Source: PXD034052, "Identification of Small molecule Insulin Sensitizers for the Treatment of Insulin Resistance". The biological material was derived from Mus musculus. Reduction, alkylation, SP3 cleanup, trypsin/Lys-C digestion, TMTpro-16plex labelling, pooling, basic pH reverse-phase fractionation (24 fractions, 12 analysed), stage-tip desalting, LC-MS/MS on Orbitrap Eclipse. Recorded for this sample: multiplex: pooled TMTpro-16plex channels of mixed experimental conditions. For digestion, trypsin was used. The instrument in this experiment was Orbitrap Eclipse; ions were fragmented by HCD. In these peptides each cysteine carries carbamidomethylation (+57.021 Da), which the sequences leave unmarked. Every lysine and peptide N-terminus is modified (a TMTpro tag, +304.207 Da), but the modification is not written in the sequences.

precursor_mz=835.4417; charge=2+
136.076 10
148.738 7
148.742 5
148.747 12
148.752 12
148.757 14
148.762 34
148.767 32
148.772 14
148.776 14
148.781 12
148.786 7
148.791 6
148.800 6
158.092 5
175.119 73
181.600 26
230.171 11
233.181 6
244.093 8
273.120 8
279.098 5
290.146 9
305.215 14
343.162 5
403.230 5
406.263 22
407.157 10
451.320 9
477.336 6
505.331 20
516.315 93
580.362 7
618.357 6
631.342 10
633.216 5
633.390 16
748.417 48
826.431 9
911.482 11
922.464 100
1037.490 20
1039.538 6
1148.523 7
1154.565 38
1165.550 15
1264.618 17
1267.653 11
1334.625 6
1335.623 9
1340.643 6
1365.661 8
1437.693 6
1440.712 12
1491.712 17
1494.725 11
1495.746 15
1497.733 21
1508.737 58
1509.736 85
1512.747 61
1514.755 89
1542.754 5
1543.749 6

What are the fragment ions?
175.119 [y1 +R] | 290.146 [y2 +D] | 403.230 [y3 +I] | 516.315 [y4 +L] | 631.342 [y5 +D] | 922.464 [y7 +YQ] | 1037.490 [y8 +D] | 1165.550 [y9 +Q] | 1264.618 [y10 +V] | 406.263 [b1 +T] | 505.331 [b2 +V] | 633.390 [b3 +Q] | 748.417 [b4 +D] | 911.482 [b5 +Y] | 1039.538 [b6 +Q] | 1154.565 [b7 +D] | 1267.653 [b8 +L] | 158.092 [y1-NH3] | 273.120 [y2-NH3] | 1148.523 [y9-NH3] | 477.336 [a2] | 826.431 [parent-H2O 2+] | 244.093 [internal QD] | 279.098 [internal DY] | 343.162 [internal VQD] | 407.157 [internal QDY] | 136.076 [immonium Y] | 305.215 [whole tag]

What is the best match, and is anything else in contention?
TVQDYQDLIDR (confidence 0.99)

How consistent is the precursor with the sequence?
Theoretical m/z = 835.4395, thus error = +2.7 ppm.